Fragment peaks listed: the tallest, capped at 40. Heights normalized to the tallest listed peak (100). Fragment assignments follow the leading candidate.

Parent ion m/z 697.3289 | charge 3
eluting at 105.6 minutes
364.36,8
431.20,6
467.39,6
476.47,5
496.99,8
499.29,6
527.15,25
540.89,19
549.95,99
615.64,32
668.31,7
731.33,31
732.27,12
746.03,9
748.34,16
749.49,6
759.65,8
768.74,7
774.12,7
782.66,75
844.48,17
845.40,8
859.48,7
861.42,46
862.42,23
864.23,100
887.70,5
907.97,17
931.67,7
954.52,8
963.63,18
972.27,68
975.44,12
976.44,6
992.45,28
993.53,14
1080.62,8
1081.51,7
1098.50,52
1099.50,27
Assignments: 527.15 (y4); 731.33 (y6 +GF); 859.48 (y7 +K); 1098.50 (y10 +PAA); 549.95 (y10^2); 615.64 (y11^2 +M); 748.34 (b7); 861.42 (b8 +I); 992.45 (b9 +M); 496.99 (b9^2); 782.66 (b15^2); 864.23 (b16^2 +Y); 972.27 (b18^2 +SE); 540.89 (y10-18^2); 844.48 (b8-17); 975.44 (b9-17); 732.27 (y6+i); 749.49 (b7+i); 845.40 (b8-17+i); 862.42 (b8+i); 976.44 (b9-17+i); 993.53 (b9+i); 1099.50 (y10+i)
What it could be:
- ALNC(+57.02)AAFIMPAAKGFYSEE: probable, 90%
Modifications: carbamidomethylation on C4
Calculated mass: 2088.9649 Da
Precursor mass error: -0.0 ppm
Matched intensity: 84%
Protein: Probable pyruvate decarboxylase Pdc101 (pdc101, Q92345)
Order not fixed by the main ion series: A1-F7, P10-A12, G14-F15, S17-E18

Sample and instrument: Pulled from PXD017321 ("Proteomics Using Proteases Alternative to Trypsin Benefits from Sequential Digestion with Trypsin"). Sample source (organism): Schizosaccharomyces pombe OY26. Which instrument and fragmentation? LTQ Orbitrap Elite and CID. Fragment m/z values are accurate only to about 0.5.